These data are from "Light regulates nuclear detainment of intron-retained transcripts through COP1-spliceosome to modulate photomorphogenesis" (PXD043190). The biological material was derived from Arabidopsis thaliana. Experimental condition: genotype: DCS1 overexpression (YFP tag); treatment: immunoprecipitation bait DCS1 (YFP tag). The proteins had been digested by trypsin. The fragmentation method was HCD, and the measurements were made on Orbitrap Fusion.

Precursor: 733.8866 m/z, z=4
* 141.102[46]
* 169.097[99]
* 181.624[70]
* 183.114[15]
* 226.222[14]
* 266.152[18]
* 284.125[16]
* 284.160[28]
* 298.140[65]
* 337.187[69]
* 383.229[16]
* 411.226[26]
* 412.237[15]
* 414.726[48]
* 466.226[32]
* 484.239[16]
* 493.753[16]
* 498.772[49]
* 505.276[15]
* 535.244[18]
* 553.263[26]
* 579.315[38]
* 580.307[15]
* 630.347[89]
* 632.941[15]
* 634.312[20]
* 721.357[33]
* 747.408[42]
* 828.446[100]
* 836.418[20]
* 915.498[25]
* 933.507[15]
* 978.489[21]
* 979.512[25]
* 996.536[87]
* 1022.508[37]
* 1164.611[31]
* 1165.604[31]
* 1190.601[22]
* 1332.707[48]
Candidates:
1) VTTPAPADTPAPAPAEIPAPAPAPTPADVTK | low
Neutral mass: 2931.517 Da
Peaks accounted for: 630.35 = y(6)+, 828.45 = y(8)+, 414.73 = y(8)++, 996.54 = y(10)+, 498.77 = y(10)++, 1164.61 = y(12)+, 1332.71 = y(14)+, 1022.51 = b(11)+, 1190.60 = b(13)+, 979.51 = y(10)-NH3+, 183.11 = b(2)-H2O+, 284.16 = b(3)-H2O+, 836.42 = b(9)-H2O+, 141.10 = internal PA-CO, 169.10 = internal PA, 266.15 = internal PAP, 284.13 = internal PAD, 298.14 = internal PAE, 337.19 = internal PAPA, 411.23 = internal PAEI, 466.23 = internal PAPAE, 484.24 = internal PADVT, 505.28 = internal PAPAPA, 553.26 = internal PAPADT, 579.32 = internal PAPAEI, 1165.60 = y(12)+ isotope